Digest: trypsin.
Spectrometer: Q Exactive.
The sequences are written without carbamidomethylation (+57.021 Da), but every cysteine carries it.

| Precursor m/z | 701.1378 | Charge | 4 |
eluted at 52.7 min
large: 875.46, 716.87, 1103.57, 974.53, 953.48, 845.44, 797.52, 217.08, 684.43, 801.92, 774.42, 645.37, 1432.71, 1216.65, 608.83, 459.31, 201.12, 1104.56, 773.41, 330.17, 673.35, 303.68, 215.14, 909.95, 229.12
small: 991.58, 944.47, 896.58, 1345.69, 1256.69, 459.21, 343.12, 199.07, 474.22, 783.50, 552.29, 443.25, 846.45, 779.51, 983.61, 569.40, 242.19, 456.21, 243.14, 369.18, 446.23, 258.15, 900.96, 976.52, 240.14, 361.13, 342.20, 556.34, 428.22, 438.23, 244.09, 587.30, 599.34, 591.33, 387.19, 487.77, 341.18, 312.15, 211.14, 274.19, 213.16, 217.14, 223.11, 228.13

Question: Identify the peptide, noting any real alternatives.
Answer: LKTLIDLVSESGISELEVTEGEGKVR, probability 0.99

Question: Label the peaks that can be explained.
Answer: 274.19 [y2 +VR], 459.31 [y4 +GK], 645.37 [y6 +GE], 774.42 [y7 +E], 875.46 [y8 +T], 438.23 [y8^2], 974.53 [y9 +V], 487.77 [y9^2], 1103.57 [y10 +E], 552.29 [y10^2], 1216.65 [y11 +L], 608.83 [y11^2], 1345.69 [y12 +E], 673.35 [y12^2], 1432.71 [y13 +S], 716.87 [y13^2], 773.41 [y14^2 +I], 801.92 [y15^2 +G], 845.44 [y16^2 +S], 909.95 [y17^2 +E], 953.48 [y18^2 +S], 242.19 [b2 +LK], 569.40 [b5 +TLI], 684.43 [b6 +D], 797.52 [b7 +L], 896.58 [b8 +V], 983.61 [b9 +S], 1256.69 [b12 +ESG], 900.96 [y17-H2O^2], 944.47 [y18-H2O^2], 779.51 [b7-H2O], 591.33 [b11-H2O^2], 199.07 [internal SE-H2O], 201.12 [internal IS], 213.16 [internal LV], 215.14 [internal TL], 217.08 [internal SE], 229.12 [internal ID], 240.14 [internal SGI-H2O], 243.14 [internal EL], 244.09 [internal GEG], 258.15 [internal SGI], 312.15 [internal ISE-H2O], 330.17 [internal ISE], 342.20 [internal LID], 361.13 [internal SESG], 387.19 [internal ESGI], 443.25 [internal TLID], 459.21 [internal SELE]

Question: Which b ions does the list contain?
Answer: b2, b5, b6, b7, b8, b9 and b12.

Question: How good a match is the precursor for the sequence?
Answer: A theoretical m/z of 701.1340 puts the error at +5.4 ppm.

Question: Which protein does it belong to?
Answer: Biotin carboxyl carrier protein of acetyl-CoA carboxylase (accB, A0AA89CCK8, Burkholderia cepacia), residues 6 to 31 (shared; other genes: 12).